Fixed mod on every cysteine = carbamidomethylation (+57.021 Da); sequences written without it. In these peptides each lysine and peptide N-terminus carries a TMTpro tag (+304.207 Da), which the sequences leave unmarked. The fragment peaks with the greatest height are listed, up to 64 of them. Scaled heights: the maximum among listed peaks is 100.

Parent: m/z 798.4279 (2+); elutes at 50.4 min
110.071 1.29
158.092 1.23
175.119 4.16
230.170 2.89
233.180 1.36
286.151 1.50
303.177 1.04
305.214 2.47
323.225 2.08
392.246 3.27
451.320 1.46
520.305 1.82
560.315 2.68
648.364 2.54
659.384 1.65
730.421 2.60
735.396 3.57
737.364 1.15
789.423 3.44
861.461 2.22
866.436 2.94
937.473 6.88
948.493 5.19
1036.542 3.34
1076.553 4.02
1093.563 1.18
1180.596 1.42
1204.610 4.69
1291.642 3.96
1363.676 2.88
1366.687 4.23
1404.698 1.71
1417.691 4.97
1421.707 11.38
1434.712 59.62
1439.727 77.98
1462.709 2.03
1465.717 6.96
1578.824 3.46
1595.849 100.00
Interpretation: SQQSMAVGSLGAR (confident, 99%)
Formula: C59[13C]7H115N19[15N]2O22S; Monoisotopic mass: 1594.8422 Da; From protein: Tyrosine-protein phosphatase non-receptor type 9 (Ptpn9, Q641Z2); Location: 489-501; Organism: Rattus norvegicus; Observed mass: 1594.841 Da; Residues the ladder does not order: G11-A12
Peak annotations: y1-NH3 = 158.092 | y1 = 175.119 | y3-NH3 = 286.151 | y3 = 303.177 | intact tag = 305.214 | b1 = 392.246 | b2 = 520.305 | y6 = 560.315 | b3 = 648.364 | y7 = 659.384 | y8 = 730.421 | b4 = 735.396 | precursor-H2O++ = 789.423 | y9 = 861.461 | b5 = 866.436 | b6 = 937.473 | y10 = 948.493 | b7 = 1036.542 | y11 = 1076.553 | b8 = 1093.563 | b9 = 1180.596 | y12 = 1204.610 | precursor = 1595.849

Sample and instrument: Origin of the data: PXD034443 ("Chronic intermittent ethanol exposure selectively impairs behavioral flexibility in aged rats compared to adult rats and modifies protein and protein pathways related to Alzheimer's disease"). Organism of origin: Rattus norvegicus. Sample details: material: hippocampus; time: young adult (8 weeks old at start); tmt mix: ethanol gavage and water gavage rats; fraction: 1. Enzyme used for proteolysis: trypsin. Source instrument: Q Exactive HF.